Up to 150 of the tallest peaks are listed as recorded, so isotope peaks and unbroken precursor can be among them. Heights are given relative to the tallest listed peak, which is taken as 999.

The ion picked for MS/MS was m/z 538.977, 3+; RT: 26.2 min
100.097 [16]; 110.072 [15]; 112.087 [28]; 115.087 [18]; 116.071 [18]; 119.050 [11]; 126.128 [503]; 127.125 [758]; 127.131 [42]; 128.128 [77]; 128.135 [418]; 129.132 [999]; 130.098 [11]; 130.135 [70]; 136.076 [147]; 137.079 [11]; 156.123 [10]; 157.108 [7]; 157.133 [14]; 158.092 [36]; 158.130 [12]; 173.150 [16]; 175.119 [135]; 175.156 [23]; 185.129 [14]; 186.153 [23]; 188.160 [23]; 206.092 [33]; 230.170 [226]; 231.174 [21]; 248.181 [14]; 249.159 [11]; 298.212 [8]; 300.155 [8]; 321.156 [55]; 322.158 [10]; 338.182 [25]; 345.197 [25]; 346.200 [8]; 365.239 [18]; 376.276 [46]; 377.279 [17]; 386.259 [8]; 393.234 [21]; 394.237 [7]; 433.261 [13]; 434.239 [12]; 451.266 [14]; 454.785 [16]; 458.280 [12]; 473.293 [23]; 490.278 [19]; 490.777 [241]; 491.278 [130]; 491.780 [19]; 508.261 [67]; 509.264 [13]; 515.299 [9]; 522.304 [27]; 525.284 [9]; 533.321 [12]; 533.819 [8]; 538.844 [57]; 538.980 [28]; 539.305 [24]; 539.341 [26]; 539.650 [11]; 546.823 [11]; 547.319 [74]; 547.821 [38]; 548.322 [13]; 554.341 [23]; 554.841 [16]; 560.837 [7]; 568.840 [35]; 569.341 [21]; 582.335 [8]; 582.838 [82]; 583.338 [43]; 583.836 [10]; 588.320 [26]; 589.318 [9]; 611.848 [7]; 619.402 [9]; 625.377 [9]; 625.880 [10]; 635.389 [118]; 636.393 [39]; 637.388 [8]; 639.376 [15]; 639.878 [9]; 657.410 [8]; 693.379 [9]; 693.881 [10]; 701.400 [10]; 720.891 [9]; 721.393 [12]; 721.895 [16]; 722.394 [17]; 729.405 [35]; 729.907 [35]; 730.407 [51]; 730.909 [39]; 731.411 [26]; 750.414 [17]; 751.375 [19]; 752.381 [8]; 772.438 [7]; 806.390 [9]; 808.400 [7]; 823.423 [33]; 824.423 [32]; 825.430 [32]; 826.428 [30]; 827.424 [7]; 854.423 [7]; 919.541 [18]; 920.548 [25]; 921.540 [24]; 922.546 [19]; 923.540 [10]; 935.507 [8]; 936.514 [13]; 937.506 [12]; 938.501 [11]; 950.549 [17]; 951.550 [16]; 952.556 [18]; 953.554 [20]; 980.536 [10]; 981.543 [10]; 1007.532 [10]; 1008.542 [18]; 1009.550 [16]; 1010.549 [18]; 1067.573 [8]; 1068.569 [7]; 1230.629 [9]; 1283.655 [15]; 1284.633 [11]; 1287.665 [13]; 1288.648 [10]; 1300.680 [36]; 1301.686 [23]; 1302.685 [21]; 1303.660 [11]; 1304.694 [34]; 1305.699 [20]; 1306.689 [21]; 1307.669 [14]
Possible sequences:
* (+229.16)-YDK(+229.16)DIALYR (0.99)
Calculated mass: 1613.9183 Da
Explained intensity: 74%
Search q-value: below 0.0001
Protein: High mobility group box 1b (hmgb1b, X1WFI9)
Species: Danio rerio
Observed mass: 1613.909 Da
Order taken from the database: none
Fragment ions: immonium R-NH3 112.087 | reporter 126.128 | reporter 127.125 | reporter 127.131 | reporter 128.128 | reporter 128.135 | reporter 129.132 | reporter 130.135 | immonium Y 136.076 | immonium Y isotope 137.079 | y(1)-H2O+ 157.108 | int IA-CO 157.133 | y(1)-NH3+ 158.092 | y(1)+ 175.119 | int IA 185.129 | whole tag 230.170 | whole tag isotope 231.174 | int IAL 298.212 | int DIA 300.155 | y(2)-NH3+ 321.156 | y(2)-NH3+ isotope 322.158 | y(2)+ 338.182 | a(1)+ 365.239 | b(1)+ 393.234 | b(1)+ isotope 394.237 | b(3)++ 433.261 | y(3)-NH3+ 434.239 | y(3)+ 451.266 | int DK(+229.16) 473.293 | b(4)++ 490.777 | b(4)++ isotope 491.278 | b(4)++ 2nd isotope 491.780 | b(2)+ 508.261 | b(2)+ isotope 509.264 | y(4)+ 522.304 | p+++ 538.980 | b(5)++ 547.319 | b(5)++ isotope 547.821 | b(5)++ 2nd isotope 548.322 | y(7)++ 554.341 | y(7)++ isotope 554.841 | b(6)++ 582.838 | b(6)++ isotope 583.338 | b(6)++ 2nd isotope 583.836 | int DK(+229.16)D 588.320 | int DK(+229.16)D isotope 589.318 | y(8)++ 611.848 | y(5)+ 635.389 | y(5)+ isotope 636.393 | b(7)++ 639.376 | b(7)++ isotope 639.878 | int K(+229.16)DIA 657.410 | int DK(+229.16)DI 701.400 | y(6)+ 750.414

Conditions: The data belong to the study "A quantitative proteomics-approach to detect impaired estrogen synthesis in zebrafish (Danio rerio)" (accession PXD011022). Source species: Danio rerio. Sample details: material: testis; time: 21 days exposure. enzyme=trypsin. Acquired on Q Exactive.